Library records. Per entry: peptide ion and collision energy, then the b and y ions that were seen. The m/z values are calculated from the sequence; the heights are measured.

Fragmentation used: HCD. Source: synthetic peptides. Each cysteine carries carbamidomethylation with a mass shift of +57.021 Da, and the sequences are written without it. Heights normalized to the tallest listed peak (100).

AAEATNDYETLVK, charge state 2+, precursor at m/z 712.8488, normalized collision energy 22
143.081 46.0 <b2>
147.113 31.4 <y1>
246.181 16.6 <y2>
272.124 55.3 <b3>
343.161 36.0 <b4>
359.265 10.9 <y3>
444.209 19.5 <b5>
460.313 17.4 <y4>
491.248 1.4 <y8^2>
541.772 8.0 <y9^2>
558.252 4.8 <b6>
577.290 8.0 <y10^2>
589.356 14.4 <y5>
641.812 50.5 <y11^2>
673.279 7.1 <b7>
677.330 14.3 <y12^2>
752.419 22.0 <y6>
836.342 2.6 <b8>
867.446 26.9 <y7>
965.385 4.2 <b9>
981.489 66.2 <y8>
1066.432 3.0 <b10>
1082.536 100.0 <y9>
1153.573 70.3 <y10>
1179.516 4.8 <b11>
1278.585 7.0 <b12>
1282.616 18.0 <y11>

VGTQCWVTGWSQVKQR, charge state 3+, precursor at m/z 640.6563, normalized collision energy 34
157.097 26.0 <b2>
175.119 31.2 <y1>
216.140 2.8 <y3^2>
258.145 10.5 <b3>
303.178 25.6 <y2>
329.703 1.9 <y5^2>
373.219 19.3 <y6^2>
386.203 5.3 <b4>
431.272 43.7 <y3>
466.259 12.9 <y7^2>
494.770 28.0 <y8^2>
530.341 34.8 <y4>
545.294 69.4 <y9^2>
594.828 43.4 <y10^2>
658.399 30.8 <y5>
687.867 32.5 <y11^2>
732.313 8.1 <b6>
745.432 85.8 <y6>
767.883 35.8 <y12^2>
831.912 5.1 <y13^2>
882.436 5.8 <y14^2>
910.947 13.0 <y15^2>
931.511 24.8 <y7>
988.532 59.6 <y8>
1089.580 100.0 <y9>
1188.648 33.3 <y10>
1374.728 7.9 <y11>
1534.758 2.6 <y12>

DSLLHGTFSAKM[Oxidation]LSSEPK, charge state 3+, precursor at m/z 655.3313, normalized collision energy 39
147.113 36.8 <y1>
187.108 21.0 <y3^2>
203.066 14.9 <b2>
244.166 100.0 <y2>
316.150 11.6 <b3>
429.234 3.1 <b4>
460.240 5.0 <y4>
547.272 13.3 <y5>
547.282 13.3 <y10^2>
566.293 11.7 <b5>
623.315 7.2 <b6>
660.356 12.7 <y6>
699.850 2.5 <y13^2>
724.362 7.9 <b7>
768.380 3.1 <y14^2>
807.392 5.8 <y7>
958.463 4.2 <b9>

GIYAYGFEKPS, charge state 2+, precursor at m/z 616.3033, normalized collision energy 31
171.113 29.7 <b2>
203.103 95.7 <y2>
304.158 0.8 <y5^2>
331.198 42.5 <y3>
334.176 100.0 <b3>
405.213 49.0 <b4>
414.200 14.1 <y7^2>
460.240 14.5 <y4>
531.251 1.5 <y9^2>
607.309 22.2 <y5>
625.298 24.6 <b6>
664.330 69.0 <y6>
772.366 1.4 <b7>
827.393 68.3 <y7>
898.430 44.0 <y8>
901.409 1.0 <b8>
1061.494 28.8 <y9>

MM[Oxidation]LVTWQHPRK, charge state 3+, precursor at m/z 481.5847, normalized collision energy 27
147.113 3.0 <y1>
269.166 3.3 <y4^2>
279.083 21.8 <b2>
303.214 0.9 <y2>
333.196 1.1 <y5^2>
392.167 7.2 <b3>
400.267 23.6 <y3>
426.235 5.8 <y6^2>
476.759 34.7 <y7^2>
491.236 2.5 <b4>
522.244 0.9 <b8^2>
526.293 35.9 <y8^2>
537.326 17.1 <y4>
570.770 9.1 <b9^2>
582.835 100.0 <y9^2>
656.353 43.2 <y10^2>
665.384 8.5 <y5>
778.363 1.0 <b6>
851.464 4.9 <y6>
952.511 11.5 <y7>
1051.580 2.0 <y8>

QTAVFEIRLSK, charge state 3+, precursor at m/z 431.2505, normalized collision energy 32
147.113 29.7 <y1>
230.114 3.9 <b2>
234.145 12.8 <y2>
252.169 5.3 <y4^2>
308.711 27.5 <y5^2>
347.229 4.4 <y3>
373.232 9.9 <y6^2>
446.766 100.0 <y7^2>
496.300 22.9 <y8^2>
503.330 18.7 <y4>
531.819 13.4 <y9^2>
547.287 1.9 <b5>
573.319 13.4 <b10^2>
582.343 4.6 <y10^2>
616.414 48.2 <y5>
745.457 47.2 <y6>
892.525 48.4 <y7>
991.594 6.1 <y8>
1062.631 1.5 <y9>

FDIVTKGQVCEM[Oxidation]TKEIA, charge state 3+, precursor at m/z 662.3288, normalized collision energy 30
203.139 14.1 <y2>
263.103 100.0 <b2>
376.187 35.1 <b3>
460.277 7.4 <y4>
475.255 6.9 <b4>
561.324 8.3 <y5>
576.303 4.4 <b5>
705.342 13.3 <y12^2>
708.360 9.2 <y6>
755.866 28.4 <y13^2>
805.400 34.3 <y14^2>
837.402 7.6 <y7>
861.942 32.2 <y15^2>
889.478 14.0 <b8>
891.924 16.6 <b15^2>
919.455 14.7 <y16^2>
948.466 13.8 <b16^2>
997.433 12.9 <y8>
1281.581 7.1 <y11>

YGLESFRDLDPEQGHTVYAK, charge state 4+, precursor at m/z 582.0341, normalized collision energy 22
147.113 3.3 <y1>
218.150 1.0 <y2>
221.092 27.3 <b2>
334.176 7.4 <b3>
377.193 5.5 <y10^3>
452.238 5.3 <y8^2>
463.219 6.3 <b4>
541.269 2.2 <b9^2>
543.606 2.0 <y14^3>
550.251 1.2 <b5>
565.285 60.9 <y10^2>
581.329 2.7 <y5>
592.629 7.7 <y15^3>
598.783 22.3 <b10^2>
621.639 31.6 <y16^3>
622.799 7.8 <y11^2>
647.309 3.9 <b11^2>
664.653 50.8 <y17^3>
702.348 61.6 <y18^3>
721.355 100.0 <y19^3>
736.854 3.1 <y13^2>
775.410 2.8 <y7>

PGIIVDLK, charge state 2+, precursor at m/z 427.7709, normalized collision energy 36
147.113 67.8 <y1>
155.081 100.0 <b2>
260.197 91.1 <y2>
268.166 70.8 <b3>
375.224 31.8 <y3>
381.250 17.2 <b4>
474.292 23.4 <y4>
480.318 3.5 <b5>
587.376 18.2 <y5>
595.345 6.4 <b6>
700.460 5.4 <y6>
757.482 20.4 <y7>

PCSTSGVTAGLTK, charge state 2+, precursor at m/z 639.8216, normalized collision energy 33
147.113 49.6 <y1>
248.160 34.4 <y2>
258.091 81.2 <b2>
345.123 19.7 <b3>
418.266 25.6 <y4>
489.303 18.2 <y5>
511.280 24.1 <y11^2>
590.351 27.1 <y6>
591.295 14.6 <y12^2>
746.441 27.9 <y8>
833.473 34.7 <y9>
934.520 29.3 <y10>
1021.552 100.0 <y11>
1181.583 39.8 <y12>

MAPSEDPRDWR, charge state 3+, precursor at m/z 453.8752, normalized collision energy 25
175.119 1.1 <y1>
203.085 8.4 <b2>
300.138 0.1 <b3>
361.198 24.5 <y2>
365.193 100.0 <y5^2>
422.707 0.5 <y6^2>
487.228 0.6 <y7^2>
530.744 3.6 <y8^2>
579.270 55.8 <y9^2>
614.789 10.1 <y10^2>
631.239 1.1 <b6>
729.379 2.0 <y5>

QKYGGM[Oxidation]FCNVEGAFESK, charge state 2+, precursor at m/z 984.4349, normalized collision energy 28
147.113 8.7 <y1>
234.145 100.0 <y2>
257.161 26.9 <b2>
363.187 49.6 <y3>
420.224 49.2 <b3>
510.256 66.2 <y4>
581.293 15.7 <y5>
638.314 89.0 <y6>
665.781 5.4 <b11^2>
767.357 68.0 <y7>
828.371 6.5 <b7>
856.358 27.9 <y15^2>
866.425 19.3 <y8>
911.382 9.3 <b16^2>
920.406 31.1 <y16^2>
980.468 32.1 <y9>
1140.499 35.4 <y10>
1201.513 7.3 <b10>
1287.567 30.6 <y11>
1330.555 18.6 <b11>
1434.603 5.8 <y12>
1548.646 22.7 <y14>
1711.709 22.0 <y15>

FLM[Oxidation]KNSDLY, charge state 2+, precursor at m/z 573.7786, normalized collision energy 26
182.081 100.0 <y1>
261.160 23.1 <b2>
295.165 11.7 <y2>
408.195 10.9 <b3>
426.700 29.6 <b7^2>
483.242 23.1 <b8^2>
500.244 10.0 <y8^2>
737.365 8.4 <b6>
739.362 22.6 <y6>
852.392 70.7 <b7>
886.398 66.8 <y7>
965.476 58.8 <b8>